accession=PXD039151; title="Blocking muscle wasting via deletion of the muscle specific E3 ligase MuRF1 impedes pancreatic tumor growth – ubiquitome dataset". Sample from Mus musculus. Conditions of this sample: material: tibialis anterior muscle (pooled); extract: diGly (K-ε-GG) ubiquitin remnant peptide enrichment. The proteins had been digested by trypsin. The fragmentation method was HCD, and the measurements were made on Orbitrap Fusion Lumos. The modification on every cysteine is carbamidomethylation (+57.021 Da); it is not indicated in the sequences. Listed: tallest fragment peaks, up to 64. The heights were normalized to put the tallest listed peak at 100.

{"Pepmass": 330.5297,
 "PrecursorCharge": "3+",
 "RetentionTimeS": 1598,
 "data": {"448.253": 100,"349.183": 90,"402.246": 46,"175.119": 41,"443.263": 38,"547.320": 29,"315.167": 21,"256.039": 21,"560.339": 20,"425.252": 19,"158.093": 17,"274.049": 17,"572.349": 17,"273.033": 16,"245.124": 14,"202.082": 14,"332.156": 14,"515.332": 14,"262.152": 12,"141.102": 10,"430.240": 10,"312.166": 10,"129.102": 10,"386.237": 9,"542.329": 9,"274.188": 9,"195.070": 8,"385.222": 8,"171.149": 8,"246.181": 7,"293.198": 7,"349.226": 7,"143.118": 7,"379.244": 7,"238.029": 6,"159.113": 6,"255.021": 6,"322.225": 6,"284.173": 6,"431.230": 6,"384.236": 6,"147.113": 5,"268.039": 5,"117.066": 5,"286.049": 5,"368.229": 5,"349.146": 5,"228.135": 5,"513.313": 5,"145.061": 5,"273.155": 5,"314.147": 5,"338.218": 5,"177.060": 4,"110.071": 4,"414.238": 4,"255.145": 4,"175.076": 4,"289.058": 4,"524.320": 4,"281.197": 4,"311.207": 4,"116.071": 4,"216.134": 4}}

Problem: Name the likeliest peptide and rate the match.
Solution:
#1 K(gg)SLVVSSR - confident, 99%

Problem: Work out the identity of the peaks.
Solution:
448.25 y4
349.18 y3
175.12 y1
443.26 b3
547.32 y5
425.25 b3-H2O
158.09 y1-NH3
245.12 y2-NH3
332.16 y3-NH3
262.15 y2
430.24 y4-H2O
312.17 b2-H2O
542.33 b4
431.23 y4-NH3
524.32 b4-H2O

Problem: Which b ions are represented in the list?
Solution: b3 and b4.

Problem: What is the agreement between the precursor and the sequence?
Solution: We calculate m/z 330.5295, so the error is +0.7 ppm.

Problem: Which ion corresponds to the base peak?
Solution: The annotation at m/z 448.253 is y4, which stands for the last 4 residues (VSSR), charge 1+.

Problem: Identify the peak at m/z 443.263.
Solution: m/z 443.263 is due to b3, that is, the first 3 residues (KSL), charge 1+.